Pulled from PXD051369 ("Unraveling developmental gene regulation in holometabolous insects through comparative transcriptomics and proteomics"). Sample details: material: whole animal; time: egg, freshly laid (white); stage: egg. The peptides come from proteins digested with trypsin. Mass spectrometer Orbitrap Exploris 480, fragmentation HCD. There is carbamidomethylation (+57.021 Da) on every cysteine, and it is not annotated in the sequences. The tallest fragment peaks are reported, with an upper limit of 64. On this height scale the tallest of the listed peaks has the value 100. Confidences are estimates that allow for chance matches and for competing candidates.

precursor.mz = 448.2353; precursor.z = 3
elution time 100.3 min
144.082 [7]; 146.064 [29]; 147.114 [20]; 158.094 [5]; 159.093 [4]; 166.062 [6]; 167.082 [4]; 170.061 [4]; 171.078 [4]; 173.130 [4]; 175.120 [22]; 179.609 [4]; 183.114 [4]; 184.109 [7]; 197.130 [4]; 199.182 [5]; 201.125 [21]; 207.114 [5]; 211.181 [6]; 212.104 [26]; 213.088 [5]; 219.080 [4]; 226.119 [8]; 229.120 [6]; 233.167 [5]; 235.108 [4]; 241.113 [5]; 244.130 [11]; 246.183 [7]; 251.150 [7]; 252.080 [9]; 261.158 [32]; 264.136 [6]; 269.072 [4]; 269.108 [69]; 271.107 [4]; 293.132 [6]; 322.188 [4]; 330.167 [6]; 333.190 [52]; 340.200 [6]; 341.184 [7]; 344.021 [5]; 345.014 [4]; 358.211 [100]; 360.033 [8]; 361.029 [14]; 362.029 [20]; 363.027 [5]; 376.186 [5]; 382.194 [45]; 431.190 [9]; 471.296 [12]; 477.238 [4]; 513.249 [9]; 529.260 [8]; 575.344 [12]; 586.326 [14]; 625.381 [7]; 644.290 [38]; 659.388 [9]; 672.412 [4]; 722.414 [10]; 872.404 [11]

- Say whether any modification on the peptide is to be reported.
  The answer is no.

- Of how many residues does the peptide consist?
  The peptide has 11 residues.

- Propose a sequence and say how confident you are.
  MHLFDIDIPNK (0.99)

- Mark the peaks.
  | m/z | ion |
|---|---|
| 147.114 | y1 |
| 261.158 | y2 |
| 358.211 | y3 |
| 179.609 | y3²⁺ |
| 471.296 | y4 |
| 586.326 | y5 |
| 269.108 | b2 |
| 382.194 | b3 |
| 529.260 | b4 |
| 644.290 | b5 |
| 872.404 | b7 |
| 244.130 | y2-NH3 |
| 340.200 | y3-H2O |
| 341.184 | y3-NH3 |
| 241.113 | a2 |
| 184.109 | internal PN-CO |
| 201.125 | internal DI-CO |
| 212.104 | internal PN |
| 229.120 | internal DI |
| 251.150 | internal HL |
| 376.186 | internal LFD |
| 513.249 | internal HLFD |

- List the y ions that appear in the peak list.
  y1, y2, y3, y4 and y5.

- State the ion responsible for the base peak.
  What appears at m/z 358.211 is y3, namely the last 3 residues (PNK), charge 1+.